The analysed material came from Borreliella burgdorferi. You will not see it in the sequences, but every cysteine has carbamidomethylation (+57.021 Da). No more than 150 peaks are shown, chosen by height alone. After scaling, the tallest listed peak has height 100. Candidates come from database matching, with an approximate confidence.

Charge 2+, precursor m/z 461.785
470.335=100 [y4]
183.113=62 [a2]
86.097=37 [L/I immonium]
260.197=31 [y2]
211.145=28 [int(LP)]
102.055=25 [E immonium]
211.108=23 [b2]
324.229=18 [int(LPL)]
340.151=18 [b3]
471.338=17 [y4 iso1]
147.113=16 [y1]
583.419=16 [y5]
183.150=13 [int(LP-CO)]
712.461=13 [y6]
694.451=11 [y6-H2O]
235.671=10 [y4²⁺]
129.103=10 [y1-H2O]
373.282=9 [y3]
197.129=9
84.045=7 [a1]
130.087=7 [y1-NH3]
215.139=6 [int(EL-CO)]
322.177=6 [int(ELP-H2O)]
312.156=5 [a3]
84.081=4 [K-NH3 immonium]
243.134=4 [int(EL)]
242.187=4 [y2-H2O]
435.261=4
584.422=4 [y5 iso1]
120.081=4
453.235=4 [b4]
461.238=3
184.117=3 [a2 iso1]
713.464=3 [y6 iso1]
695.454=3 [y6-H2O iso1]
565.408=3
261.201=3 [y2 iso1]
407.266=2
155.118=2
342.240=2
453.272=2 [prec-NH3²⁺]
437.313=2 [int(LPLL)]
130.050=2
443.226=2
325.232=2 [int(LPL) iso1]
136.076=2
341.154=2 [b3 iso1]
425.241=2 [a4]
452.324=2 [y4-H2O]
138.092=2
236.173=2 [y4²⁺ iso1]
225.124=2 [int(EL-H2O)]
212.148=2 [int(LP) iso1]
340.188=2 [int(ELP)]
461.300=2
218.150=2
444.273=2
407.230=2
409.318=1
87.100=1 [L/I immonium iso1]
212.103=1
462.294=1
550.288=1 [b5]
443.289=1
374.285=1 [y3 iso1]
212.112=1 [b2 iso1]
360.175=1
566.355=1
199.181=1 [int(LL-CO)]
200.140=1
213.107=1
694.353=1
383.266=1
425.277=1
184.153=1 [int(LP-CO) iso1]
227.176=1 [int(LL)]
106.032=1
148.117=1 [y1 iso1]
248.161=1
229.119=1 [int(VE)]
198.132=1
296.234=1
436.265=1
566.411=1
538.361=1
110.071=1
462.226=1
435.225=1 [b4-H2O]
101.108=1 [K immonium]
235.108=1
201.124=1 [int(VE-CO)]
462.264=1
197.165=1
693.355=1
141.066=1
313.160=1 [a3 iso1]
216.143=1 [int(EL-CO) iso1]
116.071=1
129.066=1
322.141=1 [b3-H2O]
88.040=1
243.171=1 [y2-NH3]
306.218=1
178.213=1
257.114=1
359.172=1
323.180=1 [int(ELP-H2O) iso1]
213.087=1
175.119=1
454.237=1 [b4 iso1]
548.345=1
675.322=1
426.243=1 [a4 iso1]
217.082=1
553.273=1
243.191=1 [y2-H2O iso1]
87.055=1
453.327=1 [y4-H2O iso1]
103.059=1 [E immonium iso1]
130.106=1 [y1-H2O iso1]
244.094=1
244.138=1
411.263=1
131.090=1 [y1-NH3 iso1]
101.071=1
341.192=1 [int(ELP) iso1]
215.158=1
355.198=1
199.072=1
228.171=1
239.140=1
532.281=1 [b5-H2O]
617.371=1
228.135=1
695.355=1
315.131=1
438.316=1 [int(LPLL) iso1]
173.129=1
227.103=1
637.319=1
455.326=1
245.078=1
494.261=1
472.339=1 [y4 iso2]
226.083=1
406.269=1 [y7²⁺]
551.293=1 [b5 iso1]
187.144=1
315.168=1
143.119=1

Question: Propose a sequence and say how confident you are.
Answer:
1) (pyro)-EVELPLLK - firm, 99%

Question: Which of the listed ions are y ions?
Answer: y1, y2, y3, y4, y5, y6 and y7.

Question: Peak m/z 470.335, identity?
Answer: mz=470.335; ion=y4; description=the last 4 residues (PLLK), charge 1+